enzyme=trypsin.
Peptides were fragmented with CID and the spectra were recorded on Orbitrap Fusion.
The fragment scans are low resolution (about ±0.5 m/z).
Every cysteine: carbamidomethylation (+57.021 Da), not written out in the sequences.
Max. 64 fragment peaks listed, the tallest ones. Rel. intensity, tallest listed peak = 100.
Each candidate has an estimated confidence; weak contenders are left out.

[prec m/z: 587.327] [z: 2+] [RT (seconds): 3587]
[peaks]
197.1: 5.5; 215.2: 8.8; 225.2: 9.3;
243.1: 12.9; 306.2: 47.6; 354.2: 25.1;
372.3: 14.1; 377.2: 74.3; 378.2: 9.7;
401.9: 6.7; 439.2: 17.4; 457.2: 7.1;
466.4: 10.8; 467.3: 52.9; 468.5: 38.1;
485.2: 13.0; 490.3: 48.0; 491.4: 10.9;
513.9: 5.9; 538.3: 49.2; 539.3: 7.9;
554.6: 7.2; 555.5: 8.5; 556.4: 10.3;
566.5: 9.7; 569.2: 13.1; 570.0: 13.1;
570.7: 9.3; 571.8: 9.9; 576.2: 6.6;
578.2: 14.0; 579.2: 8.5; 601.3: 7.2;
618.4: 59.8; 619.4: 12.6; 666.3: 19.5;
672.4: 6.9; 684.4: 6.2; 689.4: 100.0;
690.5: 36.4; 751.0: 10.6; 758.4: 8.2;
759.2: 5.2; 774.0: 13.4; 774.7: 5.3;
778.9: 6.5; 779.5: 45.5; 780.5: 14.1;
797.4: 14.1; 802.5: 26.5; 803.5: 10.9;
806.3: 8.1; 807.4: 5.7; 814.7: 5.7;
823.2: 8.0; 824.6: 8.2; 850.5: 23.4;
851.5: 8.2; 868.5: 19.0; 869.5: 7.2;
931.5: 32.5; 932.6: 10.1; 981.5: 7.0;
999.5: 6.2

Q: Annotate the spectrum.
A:
* 306.2 = y2 +MR
* 377.2 = y3 +A
* 490.3 = y4 +I
* 618.4 = y5 +Q
* 689.4 = y6 +A
* 802.5 = y7 +I
* 401.9 = y7^2
* 931.5 = y8 +E
* 466.4 = y8^2
* 243.1 = b2 +EI
* 372.3 = b3 +E
* 485.2 = b4 +I
* 556.4 = b5 +A
* 684.4 = b6 +Q
* 797.4 = b7 +I
* 868.5 = b8 +A
* 999.5 = b9 +M
* 601.3 = y5-17
* 672.4 = y6-17
* 513.9 = y9-18^2
* 225.2 = b2-18
* 354.2 = b3-18
* 467.3 = b4-18
* 538.3 = b5-18
* 666.3 = b6-18
* 779.5 = b7-18
* 850.5 = b8-18
* 981.5 = b9-18
* 215.2 = a2
* 578.2 = precursor-18^2
* 378.2 = y3 M+1
* 491.4 = y4 M+1
* 539.3 = b5-18 M+1
* 619.4 = y5 M+1
* 690.5 = y6 M+1
* 803.5 = y7 M+1
* 869.5 = b8 M+1
* 932.6 = y8 M+1

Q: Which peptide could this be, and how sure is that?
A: EIEIAQIAMR (confidence 0.99)

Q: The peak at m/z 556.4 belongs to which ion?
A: The ion observed at m/z 556.4 is b5. It represents the first 5 residues (EIEIA), charge 1+.

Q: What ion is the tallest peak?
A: At m/z 689.4 the ion is y6, which denotes the last 6 residues (AQIAMR), charge 1+.